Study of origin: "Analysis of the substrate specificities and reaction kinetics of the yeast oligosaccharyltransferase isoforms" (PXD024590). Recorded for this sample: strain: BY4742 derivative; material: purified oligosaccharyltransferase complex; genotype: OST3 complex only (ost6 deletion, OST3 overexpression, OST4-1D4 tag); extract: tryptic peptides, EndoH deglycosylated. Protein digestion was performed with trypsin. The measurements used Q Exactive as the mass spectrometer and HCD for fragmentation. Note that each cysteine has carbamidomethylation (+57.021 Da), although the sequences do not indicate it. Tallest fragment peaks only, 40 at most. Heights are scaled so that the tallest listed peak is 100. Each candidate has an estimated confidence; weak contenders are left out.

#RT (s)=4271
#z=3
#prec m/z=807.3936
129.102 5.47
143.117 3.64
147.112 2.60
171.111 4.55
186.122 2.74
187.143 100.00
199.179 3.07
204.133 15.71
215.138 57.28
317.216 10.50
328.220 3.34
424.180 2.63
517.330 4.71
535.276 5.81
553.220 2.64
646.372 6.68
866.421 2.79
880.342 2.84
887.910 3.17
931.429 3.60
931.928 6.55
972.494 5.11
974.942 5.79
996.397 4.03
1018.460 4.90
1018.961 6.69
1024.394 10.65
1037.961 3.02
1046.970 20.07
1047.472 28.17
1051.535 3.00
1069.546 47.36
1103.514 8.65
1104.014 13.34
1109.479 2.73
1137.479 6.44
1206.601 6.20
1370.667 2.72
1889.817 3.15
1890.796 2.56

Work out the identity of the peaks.
147.11 → y1
204.13 → y2
317.22 → y3
517.33 → y5
646.37 → y6
972.49 → y9
1069.55 → y10
535.28 → y10 2+
1206.60 → y11
931.43 → y16 2+
974.94 → y17 2+
1018.46 → y18 2+
1046.97 → y19 2+
1103.51 → y20 2+
215.14 → b2
328.22 → b3
129.10 → y1-H2O
186.12 → y2-H2O
1051.54 → y10-H2O
1037.96 → y19-H2O 2+
187.14 → a2
143.12 → internal-IG-CO
171.11 → internal-IG
424.18 → internal-PPND
553.22 → internal-PPNDE
931.93 → y16 2+ isotope
1018.96 → y18 2+ isotope
1047.47 → y19 2+ isotope
1104.01 → y20 2+ isotope

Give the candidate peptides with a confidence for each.
TLIGSSSFEEYHPPNDESLLGK, probability 99%

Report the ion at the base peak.
The peak at m/z 187.143 belongs to a2, i.e. the first 2 residues (TL), charge 1+, minus CO.

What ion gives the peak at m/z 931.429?
That's y16 2+ at m/z 931.429, in other words the last 16 residues (SFEEYHPPNDESLLGK), charge 2+.

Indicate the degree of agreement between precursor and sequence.
From the calculated m/z, 807.3921, an error of +1.9 ppm follows.